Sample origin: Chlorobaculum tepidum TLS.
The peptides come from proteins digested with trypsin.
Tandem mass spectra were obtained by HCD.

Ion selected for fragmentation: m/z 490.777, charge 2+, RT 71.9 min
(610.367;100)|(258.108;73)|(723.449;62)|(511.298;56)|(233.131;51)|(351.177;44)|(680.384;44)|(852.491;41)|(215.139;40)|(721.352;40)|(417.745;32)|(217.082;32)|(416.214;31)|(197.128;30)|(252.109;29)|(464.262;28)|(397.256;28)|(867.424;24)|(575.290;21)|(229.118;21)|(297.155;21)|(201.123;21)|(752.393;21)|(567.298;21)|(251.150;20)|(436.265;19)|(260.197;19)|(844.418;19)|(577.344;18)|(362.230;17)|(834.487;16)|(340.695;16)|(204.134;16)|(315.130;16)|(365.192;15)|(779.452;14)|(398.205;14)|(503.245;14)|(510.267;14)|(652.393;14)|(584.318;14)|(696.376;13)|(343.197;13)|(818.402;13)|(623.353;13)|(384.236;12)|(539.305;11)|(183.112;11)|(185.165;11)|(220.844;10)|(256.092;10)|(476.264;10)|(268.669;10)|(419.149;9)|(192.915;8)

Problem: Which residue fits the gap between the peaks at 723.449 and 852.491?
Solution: Measured gap 129.042 versus residue mass 129.043: a match to glutamate (E).

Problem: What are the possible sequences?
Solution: GAEIVNHLK 90%

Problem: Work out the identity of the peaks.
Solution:
  260.197 y2
  397.256 y3
  511.298 y4
  610.367 y5
  723.449 y6
  362.230 y6 2+
  852.491 y7
  258.108 b3
  834.487 y7-H2O
  417.745 y7-H2O 2+
  351.177 int(VNH)
  365.192 int(NHL)
  464.262 int(IVNH)